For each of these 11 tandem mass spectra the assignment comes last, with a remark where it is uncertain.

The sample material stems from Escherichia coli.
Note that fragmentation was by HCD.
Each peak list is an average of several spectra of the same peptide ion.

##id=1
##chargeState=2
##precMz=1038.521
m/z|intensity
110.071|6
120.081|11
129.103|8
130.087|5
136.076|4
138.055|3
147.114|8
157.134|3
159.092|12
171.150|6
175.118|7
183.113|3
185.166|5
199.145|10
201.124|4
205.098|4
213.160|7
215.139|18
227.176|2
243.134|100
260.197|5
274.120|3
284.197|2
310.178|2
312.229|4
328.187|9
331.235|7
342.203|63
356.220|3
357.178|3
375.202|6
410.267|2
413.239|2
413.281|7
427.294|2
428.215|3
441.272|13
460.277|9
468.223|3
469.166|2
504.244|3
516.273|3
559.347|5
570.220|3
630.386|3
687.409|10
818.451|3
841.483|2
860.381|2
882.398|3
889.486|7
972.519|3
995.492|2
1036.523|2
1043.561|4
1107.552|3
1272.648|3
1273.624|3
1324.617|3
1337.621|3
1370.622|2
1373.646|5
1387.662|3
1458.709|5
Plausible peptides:
1. IEVVIANN[+0.9840]DAM[+15.9949]AMGAVEALK, probability 90%
2. IEVVIAN[+0.9840]NDAM[+15.9949]AMGAVEALK, probability 10%
Matched peaks (top candidate): y1-H2O (129.103); y1-NH3 (130.087); y1 (147.114); int VV-CO (171.150); int VI-CO (185.166); int VV (199.145); int VI (213.160); a2 (215.139); b2 (243.134); y2 (260.197); int VIA (284.197); int EVV-H2O (310.178); int VVI (312.229); int EVV (328.187); y3 (331.235); b3 (342.203); int GAVE (357.178); int VEAL (413.239); a4 (413.281); b4 (441.272); y4 (460.277); y5 (559.347); y6 (630.386); y7 (687.409); y8 (818.451); y9 (889.486); y10-CH4SO (972.519); y10 (1036.523); y11-CH4SO (1043.561); y11 (1107.552); y13-CH4SO (1273.624); y13 (1337.621); y14-CH4SO (1387.662); y15-CH4SO (1458.709)

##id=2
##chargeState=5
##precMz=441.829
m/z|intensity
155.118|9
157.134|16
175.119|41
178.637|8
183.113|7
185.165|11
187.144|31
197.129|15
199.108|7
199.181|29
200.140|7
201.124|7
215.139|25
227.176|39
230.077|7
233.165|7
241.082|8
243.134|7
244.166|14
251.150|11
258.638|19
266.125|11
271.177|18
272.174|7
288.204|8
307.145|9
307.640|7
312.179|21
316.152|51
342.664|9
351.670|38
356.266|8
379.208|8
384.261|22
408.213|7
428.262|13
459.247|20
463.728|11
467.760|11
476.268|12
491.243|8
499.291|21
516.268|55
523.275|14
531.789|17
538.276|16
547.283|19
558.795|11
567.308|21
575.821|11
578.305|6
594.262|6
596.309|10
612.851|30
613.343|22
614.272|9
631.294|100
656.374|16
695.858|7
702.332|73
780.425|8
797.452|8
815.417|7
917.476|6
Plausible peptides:
1. KAAIDNAIHQAQELAN[+0.9840]GFHR, probability 99%
Matched peaks: y1 (175.119); b2-NH3 (183.113); b2 (200.140); int EL-CO (215.139); int DN (230.077); int EL (243.134); int IH (251.150); y4^2 (258.638); int HQ (266.125); b3 (271.177); y5-NH3^2 (307.640); y2 (312.179); y5^2 (316.152); y6^2 (351.670); a4 (356.266); int IHQ (379.208); b4 (384.261); y7^2 (408.213); y3 (459.247); y8-H2O^2 (463.728); b9^2 (467.760); b5 (499.291); y4 (516.268); b10-NH3^2 (523.275); b10^2 (531.789); b11-NH3^2 (558.795); b11^2 (567.308); b6-NH3 (596.309); y5-NH3 (614.272); y5 (631.294); b13^2 (695.858); y6 (702.332); b8-NH3 (780.425); b8 (797.452); y7 (815.417)

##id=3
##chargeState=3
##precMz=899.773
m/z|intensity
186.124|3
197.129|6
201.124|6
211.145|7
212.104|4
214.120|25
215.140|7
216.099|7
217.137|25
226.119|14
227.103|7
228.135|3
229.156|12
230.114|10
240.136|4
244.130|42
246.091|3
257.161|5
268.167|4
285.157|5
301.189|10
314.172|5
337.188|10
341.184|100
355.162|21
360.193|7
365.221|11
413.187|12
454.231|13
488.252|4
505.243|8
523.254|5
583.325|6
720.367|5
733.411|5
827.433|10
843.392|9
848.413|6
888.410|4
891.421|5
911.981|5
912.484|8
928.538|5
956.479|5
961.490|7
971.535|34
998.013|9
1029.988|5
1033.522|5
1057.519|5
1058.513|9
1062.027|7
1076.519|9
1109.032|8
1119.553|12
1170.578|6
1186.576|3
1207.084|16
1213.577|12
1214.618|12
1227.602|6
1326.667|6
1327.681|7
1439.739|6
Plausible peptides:
1. IMNTN[+0.9840]GAGDGALAALLHDITANSYHR, probability 90%
Matched peaks: a2 (217.137); y12^2 (720.367); y7 (848.413); y17^2 (911.981); y17^2+i (912.484); y8 (961.490); y19^2 (998.013); y20^2 (1033.522); y9-H2O (1058.513); y21^2 (1062.027); y9 (1076.519); y22^2 (1119.553); y10 (1213.577); y11 (1326.667); y11+i (1327.681); y12 (1439.739)

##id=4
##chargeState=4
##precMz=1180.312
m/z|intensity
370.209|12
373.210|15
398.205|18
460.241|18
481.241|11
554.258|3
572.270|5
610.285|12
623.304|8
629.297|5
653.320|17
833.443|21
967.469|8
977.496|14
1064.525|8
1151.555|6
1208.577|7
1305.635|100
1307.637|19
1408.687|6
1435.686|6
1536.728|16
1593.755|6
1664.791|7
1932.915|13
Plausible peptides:
1. ISNSTSPTSFVAWGGGAGTTHLN[+0.9840]VQWQPSGGVTEPGSSGSPIYSPEK, probability 55%
2. none of these, probability 45%
Matched peaks: y3 (373.210); int PSGGV (398.205); y4 (460.241); b6-H2O (572.270); y5 (623.304); y13^2 (653.320); y7 (833.443); y9 (977.496); y10 (1064.525); y11 (1151.555); y12 (1208.577); y13 (1305.635); b14 (1435.686); y20 (1932.915)

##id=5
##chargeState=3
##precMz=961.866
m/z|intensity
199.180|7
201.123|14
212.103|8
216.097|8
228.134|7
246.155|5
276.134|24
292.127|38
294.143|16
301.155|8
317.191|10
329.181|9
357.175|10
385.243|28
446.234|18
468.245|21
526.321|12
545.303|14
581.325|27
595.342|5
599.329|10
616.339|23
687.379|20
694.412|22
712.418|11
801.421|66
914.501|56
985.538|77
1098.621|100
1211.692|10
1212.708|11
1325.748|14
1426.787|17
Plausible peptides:
1. IADIISVIDGIAFQTN[+0.9840]ILALNAAVEAAR, probability 75%
2. IADIISVIDGIAFQ[+0.9840]TNILALNAAVEAAR, probability 10%
Matched peaks (top candidate): int IS (201.123); int LN (228.134); y2 (246.155); int FQ (276.134); y3 (317.191); int DGIA (357.175); y4 (446.234); b5 (526.321); y5 (545.303); b6-H2O (595.342); y6 (616.339); y7 (687.379); b7-H2O (694.412); b7 (712.418); y8 (801.421); y9 (914.501); y10 (985.538); y11 (1098.621)

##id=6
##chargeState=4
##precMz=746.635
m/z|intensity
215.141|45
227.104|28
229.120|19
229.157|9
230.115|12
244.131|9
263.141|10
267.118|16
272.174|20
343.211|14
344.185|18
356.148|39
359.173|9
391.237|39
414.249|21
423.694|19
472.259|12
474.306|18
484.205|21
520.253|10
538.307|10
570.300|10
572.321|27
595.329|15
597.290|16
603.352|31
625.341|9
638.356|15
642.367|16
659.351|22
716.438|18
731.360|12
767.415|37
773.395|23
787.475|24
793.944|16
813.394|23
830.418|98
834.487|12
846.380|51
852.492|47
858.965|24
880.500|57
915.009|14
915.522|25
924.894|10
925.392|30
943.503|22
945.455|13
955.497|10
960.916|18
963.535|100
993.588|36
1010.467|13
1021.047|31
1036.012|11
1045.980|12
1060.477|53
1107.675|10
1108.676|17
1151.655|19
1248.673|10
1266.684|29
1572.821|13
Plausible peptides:
1. ISTWLELMKADGINPEELLGNSSAAAPR, probability 90%
Matched peaks: int SAA (230.115); y2 (272.174); y3 (343.211); int PEE (356.148); y4 (414.249); y10^2 (472.259); y6 (572.321); y7 (659.351); y8 (773.395); y9-NH3 (813.394); y9 (830.418); y10 (943.503); b14 (1572.821)

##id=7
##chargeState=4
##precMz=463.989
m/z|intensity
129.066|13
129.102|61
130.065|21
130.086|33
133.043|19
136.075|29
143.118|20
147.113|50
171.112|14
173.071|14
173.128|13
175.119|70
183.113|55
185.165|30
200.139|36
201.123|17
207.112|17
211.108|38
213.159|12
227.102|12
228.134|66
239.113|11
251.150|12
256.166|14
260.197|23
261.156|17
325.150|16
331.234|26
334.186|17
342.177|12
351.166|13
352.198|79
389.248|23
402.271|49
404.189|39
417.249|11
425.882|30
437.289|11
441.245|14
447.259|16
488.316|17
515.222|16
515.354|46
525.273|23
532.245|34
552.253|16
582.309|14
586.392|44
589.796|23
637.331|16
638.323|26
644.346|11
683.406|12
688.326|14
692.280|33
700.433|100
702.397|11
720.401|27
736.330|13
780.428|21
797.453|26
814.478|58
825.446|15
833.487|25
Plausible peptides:
1. ITHIPTGIVTQC[+57.0215]QNDR, probability 90%
Matched peaks: C(cam) immonium (133.043); y1 (175.119); b3-H2O (334.186); b3 (352.198); y3 (404.189); b8^2 (417.249); y4-NH3 (515.222); y4 (532.245); y5 (692.280); b7-H2O (702.397); b7 (720.401); b8 (833.487)

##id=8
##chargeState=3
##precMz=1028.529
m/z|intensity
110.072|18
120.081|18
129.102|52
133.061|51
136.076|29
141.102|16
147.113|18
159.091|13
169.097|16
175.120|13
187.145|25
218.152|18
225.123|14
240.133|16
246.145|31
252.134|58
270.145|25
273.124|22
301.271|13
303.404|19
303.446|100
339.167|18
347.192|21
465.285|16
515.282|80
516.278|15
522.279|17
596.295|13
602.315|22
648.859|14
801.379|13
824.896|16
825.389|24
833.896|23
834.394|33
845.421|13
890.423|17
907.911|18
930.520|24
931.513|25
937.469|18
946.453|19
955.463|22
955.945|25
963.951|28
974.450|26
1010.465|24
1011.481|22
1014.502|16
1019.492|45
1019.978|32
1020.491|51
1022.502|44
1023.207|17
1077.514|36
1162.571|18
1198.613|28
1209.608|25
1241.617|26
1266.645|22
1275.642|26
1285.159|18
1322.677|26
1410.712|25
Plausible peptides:
1. IITHPNFNGNTLDN[+0.9840]DIM[+15.9949]LIKLSSPATLN, probability 80%
2. IITHPNFN[+0.9840]GNTLDNDIM[+15.9949]LIKLSSPATLN, probability 5%
3. none of these, probability 15%
Matched peaks (top candidate): H immonium (110.072); F immonium (120.081); y1 (133.061); y2 (246.145); int PAT-H2O (252.134); int PAT (270.145); int GNT (273.124); y3 (347.192); b4 (465.285); y5 (515.282); y5+i (516.278); b11-H2O^2 (596.295); y6 (602.315); b15-H2O^2 (825.389); b15^2 (834.394); y9 (930.520); y9+i (931.513); b8 (937.469); b17-H2O^2 (955.463); b17-NH3^2 (955.945); precursor-H2O^3 (1022.502); b19^2 (1077.514); b11 (1209.608); b22^2 (1241.617); b23^2 (1285.159); b12 (1322.677); b26-H2O^2 (1410.712)

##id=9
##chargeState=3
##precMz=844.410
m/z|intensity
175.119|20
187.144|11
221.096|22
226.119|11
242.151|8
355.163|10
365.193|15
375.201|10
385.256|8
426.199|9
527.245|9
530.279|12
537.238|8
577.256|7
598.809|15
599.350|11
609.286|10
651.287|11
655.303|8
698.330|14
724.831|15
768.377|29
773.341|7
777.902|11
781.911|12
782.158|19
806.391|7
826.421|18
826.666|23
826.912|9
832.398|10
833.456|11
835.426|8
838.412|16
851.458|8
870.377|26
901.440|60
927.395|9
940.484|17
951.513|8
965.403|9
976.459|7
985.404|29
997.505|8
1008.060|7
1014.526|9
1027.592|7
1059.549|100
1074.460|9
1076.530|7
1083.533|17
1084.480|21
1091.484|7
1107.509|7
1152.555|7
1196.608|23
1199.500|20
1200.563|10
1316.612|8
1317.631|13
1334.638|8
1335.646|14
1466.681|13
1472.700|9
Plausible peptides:
1. INHGDN[+0.9840]PLDASTVHPEAYPVVER, probability 65%
2. IN[+0.9840]HGDNPLDASTVHPEAYPVVER, probability 35%
Matched peaks (top candidate): y1 (175.119); b3 (365.193); y9^2 (530.279); b5 (537.238); y10^2 (598.809); y5 (599.350); y14^2 (777.902); y7 (833.456); precursor-H2O^3 (838.412); y17^2 (940.484); y9 (1059.549); y21^2 (1152.555); y10 (1196.608); y22-H2O^2 (1200.563)

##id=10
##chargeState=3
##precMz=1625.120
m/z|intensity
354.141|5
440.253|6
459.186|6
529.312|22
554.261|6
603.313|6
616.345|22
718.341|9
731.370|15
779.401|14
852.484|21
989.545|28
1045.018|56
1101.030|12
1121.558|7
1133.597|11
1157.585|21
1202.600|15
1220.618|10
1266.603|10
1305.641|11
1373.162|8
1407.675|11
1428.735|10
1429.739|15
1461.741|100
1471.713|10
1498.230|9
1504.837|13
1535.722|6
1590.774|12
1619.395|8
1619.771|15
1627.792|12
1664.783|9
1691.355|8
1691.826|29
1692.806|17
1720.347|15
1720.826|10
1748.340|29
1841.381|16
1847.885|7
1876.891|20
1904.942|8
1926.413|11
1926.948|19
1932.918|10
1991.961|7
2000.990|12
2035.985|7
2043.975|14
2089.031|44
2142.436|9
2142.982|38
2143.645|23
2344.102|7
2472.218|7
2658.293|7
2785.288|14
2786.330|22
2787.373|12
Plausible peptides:
1. ISNSTSPTSFVAWGGGAGTTHLNVQWQPSGGVTEPGSSGSPIYSPEKR, probability 90%
Matched peaks: y4 (529.312); int PTSFVA (603.313); y5 (616.345); y14^2 (731.370); y6 (779.401); y8 (989.545); y21^2 (1045.018); b11 (1121.558); y10 (1133.597); y11-H2O (1202.600); y11 (1220.618); y14 (1461.741); y15 (1590.774); y33^2 (1691.355); y16 (1691.826); y16+i (1692.806); y35^2 (1748.340); y36^2 (1841.381); y18 (1847.885); y37^2 (1876.891); y19 (1904.942); y38^2 (1926.413); y20 (1991.961); y21 (2089.031); b27 (2785.288); b27+i (2786.330); b27+2i (2787.373)

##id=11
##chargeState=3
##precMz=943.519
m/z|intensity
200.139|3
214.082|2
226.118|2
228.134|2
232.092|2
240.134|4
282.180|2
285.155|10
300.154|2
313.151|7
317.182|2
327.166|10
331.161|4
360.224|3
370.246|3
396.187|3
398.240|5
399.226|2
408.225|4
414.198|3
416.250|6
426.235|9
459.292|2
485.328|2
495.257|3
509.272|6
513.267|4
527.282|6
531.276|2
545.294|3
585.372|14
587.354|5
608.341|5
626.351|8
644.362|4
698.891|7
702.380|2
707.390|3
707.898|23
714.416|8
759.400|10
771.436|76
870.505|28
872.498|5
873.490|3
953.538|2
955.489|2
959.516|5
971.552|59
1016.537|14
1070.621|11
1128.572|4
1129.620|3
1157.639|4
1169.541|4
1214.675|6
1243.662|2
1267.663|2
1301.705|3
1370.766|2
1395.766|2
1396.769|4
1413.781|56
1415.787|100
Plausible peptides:
1. ISNMDEIKELIKLSGSVTVGETPVIR, probability 90%
Matched peaks: int SGS-H2O (214.082); int SGS (232.092); int SGSV (331.161); y3-NH3 (370.246); y5 (585.372); y6 (714.416); y7 (771.436); y8 (870.505); y9-H2O (953.538); y9 (971.552); y10 (1070.621); y12 (1214.675); y13 (1301.705)